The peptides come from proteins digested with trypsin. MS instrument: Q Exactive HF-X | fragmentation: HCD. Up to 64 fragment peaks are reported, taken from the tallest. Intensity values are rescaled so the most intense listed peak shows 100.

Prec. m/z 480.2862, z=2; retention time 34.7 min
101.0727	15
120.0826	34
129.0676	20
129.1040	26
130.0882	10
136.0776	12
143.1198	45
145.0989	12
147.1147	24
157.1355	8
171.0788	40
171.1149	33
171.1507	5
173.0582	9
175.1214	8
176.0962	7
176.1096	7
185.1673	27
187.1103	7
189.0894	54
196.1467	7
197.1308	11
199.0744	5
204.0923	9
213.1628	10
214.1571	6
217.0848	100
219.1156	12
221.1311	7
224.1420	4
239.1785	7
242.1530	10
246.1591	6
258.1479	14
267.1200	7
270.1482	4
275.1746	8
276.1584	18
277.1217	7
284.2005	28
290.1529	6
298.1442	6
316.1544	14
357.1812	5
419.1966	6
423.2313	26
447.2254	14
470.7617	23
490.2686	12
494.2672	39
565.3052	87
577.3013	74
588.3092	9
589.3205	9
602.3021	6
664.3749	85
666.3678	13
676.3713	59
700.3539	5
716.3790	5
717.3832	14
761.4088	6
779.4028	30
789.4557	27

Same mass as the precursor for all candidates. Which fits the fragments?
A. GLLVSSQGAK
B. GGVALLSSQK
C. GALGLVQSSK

Option A, GLLVSSQGAK. Counting the matched b and y ions gives 8 for A, 2 for B and 3 for C.

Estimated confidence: 99%
Ions assigned:
- immonium Q, 101.0727
- y1-H2O, 129.1040
- y1-NH3, 130.0882
- a2, 143.1198
- y1, 147.1147
- b2, 171.1149
- y3-NH3, 258.1479
- y3, 275.1746
- b3, 284.2005
- y5, 490.2686
- y6, 577.3013
- y7, 676.3713
- y8, 789.4557